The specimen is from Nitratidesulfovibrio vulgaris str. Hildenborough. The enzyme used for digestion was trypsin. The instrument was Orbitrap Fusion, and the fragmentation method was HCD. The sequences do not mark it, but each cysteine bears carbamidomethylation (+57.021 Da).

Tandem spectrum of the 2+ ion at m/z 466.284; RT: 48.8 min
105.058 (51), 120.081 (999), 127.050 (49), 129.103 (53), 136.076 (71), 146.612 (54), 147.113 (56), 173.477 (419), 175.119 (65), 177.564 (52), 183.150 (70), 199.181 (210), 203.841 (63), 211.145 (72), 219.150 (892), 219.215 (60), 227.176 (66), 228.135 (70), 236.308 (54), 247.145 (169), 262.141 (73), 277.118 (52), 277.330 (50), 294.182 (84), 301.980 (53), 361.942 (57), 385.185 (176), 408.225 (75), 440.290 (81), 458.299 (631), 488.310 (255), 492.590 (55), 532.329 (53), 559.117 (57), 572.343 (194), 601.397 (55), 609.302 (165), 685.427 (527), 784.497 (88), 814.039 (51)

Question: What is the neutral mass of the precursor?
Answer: 930.553 Da, found by subtracting 1.00728 from the m/z and multiplying the difference by 2.

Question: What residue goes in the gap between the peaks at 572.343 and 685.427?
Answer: The difference is 113.084, which corresponds to leucine or isoleucine (L/I), residue mass 113.084.

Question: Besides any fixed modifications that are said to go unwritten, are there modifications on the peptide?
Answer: None to report.

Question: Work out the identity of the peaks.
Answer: {"147.11": "y_1", "458.30": "y_4", "572.34": "y_5", "685.43": "y_6", "784.50": "y_7", "247.15": "b_2", "129.10": "y_1-H2O", "440.29": "y_4-H2O", "219.15": "a_2", "228.14": "int. IN", "120.08": "imm F"}

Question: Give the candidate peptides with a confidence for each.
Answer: FVINPTIK, probability 99%

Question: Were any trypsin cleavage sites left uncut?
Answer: Zero missed sites.